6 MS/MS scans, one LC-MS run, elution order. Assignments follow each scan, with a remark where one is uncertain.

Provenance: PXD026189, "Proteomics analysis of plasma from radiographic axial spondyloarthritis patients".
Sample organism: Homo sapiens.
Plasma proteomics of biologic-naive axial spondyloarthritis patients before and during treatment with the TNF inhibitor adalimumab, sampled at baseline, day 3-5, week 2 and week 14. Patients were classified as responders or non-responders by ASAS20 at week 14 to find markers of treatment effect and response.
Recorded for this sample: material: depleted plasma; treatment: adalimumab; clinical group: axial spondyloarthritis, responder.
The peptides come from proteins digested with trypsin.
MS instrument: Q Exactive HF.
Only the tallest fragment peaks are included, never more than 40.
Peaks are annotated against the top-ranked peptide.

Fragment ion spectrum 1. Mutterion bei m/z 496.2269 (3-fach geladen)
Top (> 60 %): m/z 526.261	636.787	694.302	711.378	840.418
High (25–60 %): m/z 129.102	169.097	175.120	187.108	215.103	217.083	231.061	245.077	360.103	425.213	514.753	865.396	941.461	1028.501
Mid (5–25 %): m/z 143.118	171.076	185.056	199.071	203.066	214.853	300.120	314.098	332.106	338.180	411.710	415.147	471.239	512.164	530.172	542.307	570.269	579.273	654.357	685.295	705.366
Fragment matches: 175.120 -> y1 +R | 338.180 -> y2 +Y | 425.213 -> y3 +S | 526.261 -> y4 +T | 654.357 -> y5 +K | 711.378 -> y6 +G | 840.418 -> y7 +E | 941.461 -> y8 +T | 471.239 -> y8^2 | 1028.501 -> y9 +S | 514.753 -> y9^2 | 579.273 -> y10^2 +E | 636.787 -> y11^2 +D | 694.302 -> y12^2 +N[+0.9840] | 215.103 -> b2 +VN[+0.9840] | 411.710 -> y7-H2O^2 | 570.269 -> y10-H2O^2 | 685.295 -> y12-H2O^2 | 187.108 -> a2 | 199.071 -> ES-H2O internal | 203.066 -> N[+0.9840]D-CO internal | 217.083 -> ES internal | 231.061 -> N[+0.9840]D internal | 245.077 -> DE internal | 314.098 -> DES-H2O internal | 332.106 -> DES internal | 360.103 -> N[+0.9840]DE internal
Best candidate: VN[+0.9840]DESTEGKTSYR, 99%
Mods: deamidation on N2; Protein's organism: Homo sapiens; Observed mass: 1485.659 Da

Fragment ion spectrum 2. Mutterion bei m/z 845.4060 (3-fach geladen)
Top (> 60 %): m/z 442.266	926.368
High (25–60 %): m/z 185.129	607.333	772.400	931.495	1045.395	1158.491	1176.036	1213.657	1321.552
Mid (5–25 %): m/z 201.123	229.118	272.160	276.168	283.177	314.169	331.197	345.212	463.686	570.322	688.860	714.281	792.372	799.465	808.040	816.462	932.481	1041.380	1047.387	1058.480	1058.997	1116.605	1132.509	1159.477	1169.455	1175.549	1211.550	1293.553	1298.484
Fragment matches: 345.212 -> y3 +PTK | 442.266 -> y4 +P | 570.322 -> y5 +Q | 816.462 -> y7 +FV | 931.495 -> y8 +D | 1116.605 -> y10 +GK | 1213.657 -> y11 +P | 607.333 -> y11^2 | 688.860 -> y12^2 +Y | 1058.480 -> y18^2 | 1175.549 -> y20^2 +SF | 185.129 -> b2 +IA | 272.160 -> b3 +S | 1045.395 -> b9 | 1158.491 -> b10 +I | 1321.552 -> b11 +Y | 1293.553 -> a11 | 283.177 -> PGK internal
Best candidate: IASFSQNC[+57.0215]DIYPGKDFVQPPTK + a sodium ion in place of a proton (+21.982 Da) (site open), 90%
Protein's organism: Homo sapiens; Observed mass: 2533.196 Da

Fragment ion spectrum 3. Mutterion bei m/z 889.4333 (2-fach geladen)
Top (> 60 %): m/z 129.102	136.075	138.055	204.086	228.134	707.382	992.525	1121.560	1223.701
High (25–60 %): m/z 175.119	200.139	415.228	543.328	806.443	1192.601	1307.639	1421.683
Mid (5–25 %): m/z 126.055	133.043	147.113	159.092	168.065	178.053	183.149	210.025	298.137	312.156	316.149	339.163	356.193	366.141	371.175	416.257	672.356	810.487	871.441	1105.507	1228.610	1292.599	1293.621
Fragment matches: 175.119 -> y1 +R | 416.257 -> y4 +GAI | 707.382 -> y6 +YQ | 806.443 -> y7 +V | 992.525 -> y8 +W | 1121.560 -> y9 +E | 1192.601 -> y10 +A | 1307.639 -> y11 +N[+0.9840] | 1421.683 -> y12 +N | 228.134 -> b2 +NL | 356.193 -> b3 +Q | 339.163 -> b3-NH3 | 200.139 -> a2 | 136.075 -> imm Y | 159.092 -> imm W
Best candidate: NLQNN[+0.9840]AEWVYQGAIR as its M+1 isotope, 90%
Mods: deamidation on N5; Protein's organism: Homo sapiens; Observed mass: 1776.852 Da (M+1 peak)

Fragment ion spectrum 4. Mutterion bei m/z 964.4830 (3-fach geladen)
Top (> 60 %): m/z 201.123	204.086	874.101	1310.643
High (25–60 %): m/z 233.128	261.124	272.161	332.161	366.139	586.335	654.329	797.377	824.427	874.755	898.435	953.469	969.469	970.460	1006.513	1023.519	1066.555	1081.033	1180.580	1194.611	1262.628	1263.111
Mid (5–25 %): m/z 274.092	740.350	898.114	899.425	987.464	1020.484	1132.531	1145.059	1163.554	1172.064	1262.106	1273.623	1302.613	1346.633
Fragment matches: 654.329 -> y5 | 824.427 -> y7 +GL | 953.469 -> y8 +E | 1066.555 -> y9 +L | 1194.611 -> y10 +Q | 1023.519 -> y17^2 | 1081.033 -> y18^2 +D | 1145.059 -> y19^2 +Q | 1180.580 -> y20^2 +A | 1262.106 -> y21^2 +Y | 1310.643 -> y22^2 +P | 201.123 -> b2 +SL | 272.161 -> b3 +A | 261.124 -> y2-NH3 | 1172.064 -> y20-NH3^2 | 332.161 -> APY internal
Best candidate: SLAPYAQDTQ[+0.9840]EKLNHQLEGLTFQMK, 50%; or SLAPYAQDTQEKLN[+0.9840]HQLEGLTFQMK, 40%
Protein's organism: Homo sapiens; Observed mass: 2890.427 Da

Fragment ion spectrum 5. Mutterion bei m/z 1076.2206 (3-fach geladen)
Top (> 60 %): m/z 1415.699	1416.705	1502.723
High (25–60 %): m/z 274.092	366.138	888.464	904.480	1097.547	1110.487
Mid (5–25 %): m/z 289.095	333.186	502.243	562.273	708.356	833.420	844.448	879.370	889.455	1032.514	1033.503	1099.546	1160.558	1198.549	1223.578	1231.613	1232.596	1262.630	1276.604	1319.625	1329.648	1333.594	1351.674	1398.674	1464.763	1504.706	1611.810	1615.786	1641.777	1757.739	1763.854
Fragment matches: 333.186 -> y3 +SAR | 833.420 -> y7 | 904.480 -> y8 +A | 1032.514 -> y9 +Q | 1160.558 -> y10 +Q | 1231.613 -> y11 +A | 1415.699 -> y13 +PS | 708.356 -> y13^2 | 1502.723 -> y14 +S | 1615.786 -> y15 +L | 1351.674 -> b12 | 1464.763 -> b13 +L | 1611.810 -> b14 +F | 1398.674 -> y13-NH3 | 1262.630 -> b11-H2O | 1232.596 -> b23-NH3^2 | 1416.705 -> y13+i
Best candidate: LTGKIDFLNN[+0.9840]YALFLSPSAQQASWQVSAR, 50%; or LTGKIDFLN[+0.9840]NYALFLSPSAQQASWQVSAR, 35%; or anything else, 15%
Protein's organism: Homo sapiens; Observed mass: 3225.640 Da

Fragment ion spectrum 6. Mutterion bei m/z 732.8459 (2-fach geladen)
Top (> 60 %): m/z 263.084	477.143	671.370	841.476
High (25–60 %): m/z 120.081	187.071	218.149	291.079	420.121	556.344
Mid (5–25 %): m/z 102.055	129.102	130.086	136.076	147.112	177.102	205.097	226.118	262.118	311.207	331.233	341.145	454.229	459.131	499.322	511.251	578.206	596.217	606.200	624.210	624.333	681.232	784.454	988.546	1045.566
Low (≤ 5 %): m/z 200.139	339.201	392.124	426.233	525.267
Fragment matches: 147.112 -> y1 +K | 218.149 -> y2 +A | 331.233 -> y3 +I | 499.322 -> y5 +PA | 556.344 -> y6 +G | 671.370 -> y7 +D | 784.454 -> y8 +I | 841.476 -> y9 +G | 988.546 -> y10 +F | 1045.566 -> y11 +G | 291.079 -> b2 +C[+39.9949]F | 420.121 -> b3 +E | 477.143 -> b4 +G | 624.210 -> b5 +F | 681.232 -> b6 +G | 129.102 -> y1-H2O | 130.086 -> y1-NH3 | 200.139 -> y2-H2O | 459.131 -> b4-H2O | 606.200 -> b5-H2O | 263.084 -> a2 | 392.124 -> a3 | 596.217 -> a5 | 177.102 -> GF-CO internal | 187.071 -> EG internal | 205.097 -> GF internal | 226.118 -> GPA internal | 262.118 -> GFG internal | 339.201 -> GPAI internal | 341.145 -> DGPA internal | 102.055 -> imm E | 120.081 -> imm F
Best candidate: C[+39.9949]FEGFGIDGPAIAK, 75%; or anything else, 25%
Observed mass: 1463.677 Da